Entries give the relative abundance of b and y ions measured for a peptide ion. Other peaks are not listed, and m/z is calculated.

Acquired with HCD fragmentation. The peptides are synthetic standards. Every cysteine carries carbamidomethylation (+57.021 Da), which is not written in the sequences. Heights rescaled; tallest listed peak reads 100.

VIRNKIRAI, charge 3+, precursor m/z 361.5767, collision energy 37
132.10:8 = y1,203.14:5 = y2,213.16:3 = b2,357.73:1 = y6++,359.24:36 = y3,
369.26:4 = b3,435.79:100 = y7++,472.32:30 = y4,483.30:7 = b4,492.33:70 = y8++,
600.42:10 = y5,611.40:6 = b5,714.46:22 = y6

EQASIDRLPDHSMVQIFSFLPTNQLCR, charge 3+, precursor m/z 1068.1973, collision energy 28
175.12:7 = y1,258.11:6 = b2,335.15:3 = y2,444.72:7 = y7++,448.23:3 = y3,
576.29:4 = y4,618.31:3 = y10++,631.81:8 = b11++,644.29:3 = b6,675.33:27 = b12++,
690.34:4 = y5,740.85:21 = b13++,790.38:34 = b14++,791.38:21 = y6,800.39:6 = b7,
854.41:60 = b15++,888.44:100 = y7,910.95:27 = b16++,913.47:14 = b8,970.99:4 = y16++,
984.49:13 = b17++,1001.52:26 = y8,1028.00:8 = b18++,1039.52:3 = y17++,1101.54:3 = b19++,
1125.55:12 = b10,1148.59:19 = y9,1235.62:35 = y10,1262.61:6 = b11,1349.64:3 = b12,
1382.69:39 = y11,1480.68:2 = b13,1495.77:15 = y12,1579.75:3 = b14,1623.83:9 = y13,
1722.90:3 = y14

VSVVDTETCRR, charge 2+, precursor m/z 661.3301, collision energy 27
175.12:11 = y1,187.11:6 = b2,286.18:5 = b3,385.24:3 = b4,411.70:100 = y6++,
469.21:4 = y7++,500.27:3 = b5,518.75:5 = y8++,568.28:6 = y9++,592.30:5 = y4,
611.80:5 = y10++,822.39:6 = y6,937.42:4 = y7,1147.54:4 = b10

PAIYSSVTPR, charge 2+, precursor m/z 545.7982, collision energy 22
169.10:79 = b2,175.12:1 = y1,272.17:11 = y2,282.18:67 = b3,373.22:16 = y3,
405.21:1 = y7++,445.24:27 = b4,461.75:8 = y8++,472.29:11 = y4,497.27:1 = y9++,
532.28:10 = b5,559.32:27 = y5,619.31:4 = b6,646.35:66 = y6,718.38:4 = b7,
809.42:100 = y7,819.42:5 = b8,922.50:67 = y8,993.54:19 = y9

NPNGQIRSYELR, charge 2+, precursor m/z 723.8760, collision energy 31
175.12:61 = y1,212.10:9 = b2,288.20:100 = y2,618.33:7 = y10++,666.85:10 = y11++,
667.34:16 = y5,1030.51:5 = b9,1159.55:74 = b10,1272.63:16 = b11

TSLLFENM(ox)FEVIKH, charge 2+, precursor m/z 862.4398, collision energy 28
156.08:100 = y1,189.09:15 = b2,302.17:70 = b3,397.26:25 = y3,415.26:32 = b4,
496.32:14 = y4,562.32:7 = b5,625.37:10 = y5,655.32:34 = y10++,711.86:29 = y11++,
768.40:34 = y12++,772.44:13 = y6,811.92:6 = y13++,919.47:8 = y7,952.44:8 = b8,
1033.51:31 = y8,1162.56:42 = y9,1309.62:71 = y10,1327.62:8 = b11,1422.71:21 = y11